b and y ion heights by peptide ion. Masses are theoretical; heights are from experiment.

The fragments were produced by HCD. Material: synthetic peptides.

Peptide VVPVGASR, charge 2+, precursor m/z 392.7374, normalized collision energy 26
199.144 10 b2
293.669 100 y6 2+
343.203 1 y7 2+
390.210 23 y4
489.278 8 y5
586.331 45 y6

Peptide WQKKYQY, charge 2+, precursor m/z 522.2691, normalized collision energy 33
182.081 58 y1
310.140 11 y2
315.145 24 b2
367.703 9 b5 2+
473.203 11 y3
571.335 5 b4
601.298 40 y4
729.393 100 y5
734.398 11 b5
857.452 25 y6
862.457 4 b6

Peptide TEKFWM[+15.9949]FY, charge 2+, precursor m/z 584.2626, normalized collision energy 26
182.081 95 y1
231.098 39 b2
329.150 100 y2
359.193 7 b3
420.191 50 b6 2+
476.185 20 y3
493.726 25 b7 2+
506.261 18 b4
662.264 8 y4
692.340 25 b5
809.333 7 y5
839.376 100 b6
937.428 71 y6
986.444 53 b7
1066.470 10 y7